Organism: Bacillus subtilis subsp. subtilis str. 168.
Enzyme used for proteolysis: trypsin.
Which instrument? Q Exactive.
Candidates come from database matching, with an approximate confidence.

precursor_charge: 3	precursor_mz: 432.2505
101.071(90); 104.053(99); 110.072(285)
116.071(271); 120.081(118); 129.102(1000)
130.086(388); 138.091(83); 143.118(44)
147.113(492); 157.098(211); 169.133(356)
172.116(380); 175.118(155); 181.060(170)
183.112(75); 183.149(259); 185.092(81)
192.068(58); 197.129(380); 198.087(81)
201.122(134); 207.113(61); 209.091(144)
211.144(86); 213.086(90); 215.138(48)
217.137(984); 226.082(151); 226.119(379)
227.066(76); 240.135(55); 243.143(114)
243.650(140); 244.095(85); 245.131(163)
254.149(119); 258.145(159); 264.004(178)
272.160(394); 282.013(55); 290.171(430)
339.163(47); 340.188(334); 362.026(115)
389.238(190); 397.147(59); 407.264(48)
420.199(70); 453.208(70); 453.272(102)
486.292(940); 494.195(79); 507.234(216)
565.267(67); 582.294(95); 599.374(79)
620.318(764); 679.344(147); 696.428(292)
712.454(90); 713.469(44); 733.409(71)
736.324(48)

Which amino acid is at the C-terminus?
Lysine, K.

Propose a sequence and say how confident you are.
QDLNKPLPVE(me)K
Conf.: 90%

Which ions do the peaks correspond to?
* 129.102 = y1-H2O
* 486.292 = y4
* 147.113 = y1
* 290.171 = y2
* 272.160 = y2-H2O
* 130.086 = y1-NH3
* 340.188 = internal PVE(me)
* 696.428 = y6
* 389.238 = y3
* 226.082 = b2-H2O
* 679.344 = b6-NH3
* 243.650 = y4²⁺
* 453.272 = internal LPVE(me)
* 101.071 = a1
* 244.095 = b2
* 599.374 = y5
* 227.066 = b2-NH3
* 453.208 = b4-H2O
* 407.264 = internal PLPV
* 339.163 = b3-H2O

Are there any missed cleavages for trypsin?
No missed cleavages.

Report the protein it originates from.
ATP synthase subunit alpha (atpA, P37808), residues 422 to 432.

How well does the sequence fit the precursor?
m/z calculated: 432.2504. Resulting error: +0.3 ppm.